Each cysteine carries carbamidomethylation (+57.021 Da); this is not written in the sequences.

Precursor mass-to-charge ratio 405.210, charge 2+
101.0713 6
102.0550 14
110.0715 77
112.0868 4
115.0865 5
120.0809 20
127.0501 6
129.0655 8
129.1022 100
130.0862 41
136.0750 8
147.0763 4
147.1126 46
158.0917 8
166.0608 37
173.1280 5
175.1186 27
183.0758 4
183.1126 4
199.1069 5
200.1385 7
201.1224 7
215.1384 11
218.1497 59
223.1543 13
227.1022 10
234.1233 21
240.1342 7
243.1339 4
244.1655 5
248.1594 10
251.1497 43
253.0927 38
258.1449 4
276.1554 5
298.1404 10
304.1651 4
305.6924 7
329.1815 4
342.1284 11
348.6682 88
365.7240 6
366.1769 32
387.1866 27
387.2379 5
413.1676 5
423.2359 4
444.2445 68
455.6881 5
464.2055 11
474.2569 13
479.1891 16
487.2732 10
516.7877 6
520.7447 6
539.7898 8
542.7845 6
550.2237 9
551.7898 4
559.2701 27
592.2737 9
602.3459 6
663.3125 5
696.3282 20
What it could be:
- IHDPEAK | 0.99
Molecular formula: C35H56N10O12; Monoisotopic mass: 808.4079 Da; Share of listed intensity explained: 68%; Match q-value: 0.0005; Protein's organism: Mus musculus; Neutral mass: 808.405 Da; Residues the ladder does not order: P4-E5
Ions assigned:
ion	m/z
y1-H2O	129.1022
y6(2+)	348.6682
Imm-H	110.0715
y4	444.2445
y2	218.1497
y1	147.1126
b2	251.1497
y1-NH3	130.0862
internal HD	253.0927
b3	366.1769
y5	559.2701
y6	696.3282
internal HDPE	479.1891
Imm-E	102.0550
a2	223.1543
internal DPE	342.1284
internal PEA	298.1404
internal PE	227.1022
b5	592.2737
y2-NH3	201.1224
y2-H2O	200.1385
internal PE-CO	199.1069
b6	663.3125
internal DPEA	413.1676
y3-H2O	329.1815

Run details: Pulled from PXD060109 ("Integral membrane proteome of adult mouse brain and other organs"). The biological material was derived from Mus musculus. Conditions of this sample: genotype: wild type; material: forebrain; extract: integral membrane fraction (carbonate-extracted); time: adult. The sample was digested using trypsin.